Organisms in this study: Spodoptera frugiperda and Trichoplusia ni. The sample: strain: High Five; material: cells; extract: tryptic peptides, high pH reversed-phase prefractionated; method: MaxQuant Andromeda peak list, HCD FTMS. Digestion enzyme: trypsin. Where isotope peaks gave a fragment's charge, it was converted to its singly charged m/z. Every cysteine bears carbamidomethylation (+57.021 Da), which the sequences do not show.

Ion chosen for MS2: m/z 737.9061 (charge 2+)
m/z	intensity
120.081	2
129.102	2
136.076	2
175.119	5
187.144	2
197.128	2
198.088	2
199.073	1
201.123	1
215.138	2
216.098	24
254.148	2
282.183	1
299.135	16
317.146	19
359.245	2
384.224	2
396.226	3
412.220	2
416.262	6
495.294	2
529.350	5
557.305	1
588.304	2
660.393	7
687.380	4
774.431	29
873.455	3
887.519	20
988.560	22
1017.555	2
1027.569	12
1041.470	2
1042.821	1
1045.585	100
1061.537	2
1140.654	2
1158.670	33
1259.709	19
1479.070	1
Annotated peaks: y1 at 175.119, y3 at 359.245, y4 at 416.262, y5 at 529.350, y6 at 660.393, y7 at 774.431, y8 at 887.519, y9 at 988.560, y10 at 1045.585, y11 at 1158.670, y12 at 1259.709, y13^2+ at 687.380, b2 at 216.098, b3 at 317.146, b6 at 588.304, y10-H2O at 1027.569, y11-H2O at 1140.654, b2-H2O at 198.088, b2-NH3 at 199.073, b3-H2O at 299.135, b4-H2O at 412.220, int(TL-CO) at 187.144, int(TL-H2O) at 197.128, int(TL) at 215.138
Peptide matches:
- TNTLGTINMLGLAR	99%
Chemical formula: C62H111N19O20S
Calculated monoisotopic mass: 1473.7973 Da
Explained intensity: 92%
Residues the ladder does not order: L12-A13